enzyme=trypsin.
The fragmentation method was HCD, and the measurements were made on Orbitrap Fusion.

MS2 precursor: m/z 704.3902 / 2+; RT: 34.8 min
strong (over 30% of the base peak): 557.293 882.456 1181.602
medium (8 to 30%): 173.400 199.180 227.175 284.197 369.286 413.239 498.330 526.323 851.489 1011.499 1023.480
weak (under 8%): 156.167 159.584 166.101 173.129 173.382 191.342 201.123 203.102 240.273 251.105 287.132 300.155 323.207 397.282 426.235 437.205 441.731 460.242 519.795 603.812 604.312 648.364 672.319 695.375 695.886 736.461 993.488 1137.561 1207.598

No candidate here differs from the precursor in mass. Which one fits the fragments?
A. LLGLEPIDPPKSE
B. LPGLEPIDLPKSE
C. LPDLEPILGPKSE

Chosen: A (LLGLEPIDPPKSE). b and y ions matched: 13 for A, 1 for B and 1 for C.

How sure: near certain, 99%
Marked peaks: 199.18 -> a2; 227.18 -> b2; 284.20 -> b3; 300.16 -> internal GLE; 323.21 -> internal PPK; 369.29 -> a4; 397.28 -> b4; 413.24 -> internal LGLE; 441.73 -> y8++; 460.24 -> y4; 498.33 -> a5; 526.32 -> b5; 557.29 -> y5; 672.32 -> y6; 736.46 -> b7; 851.49 -> b8; 882.46 -> y8; 993.49 -> y9-H2O; 1011.50 -> y9; 1181.60 -> y11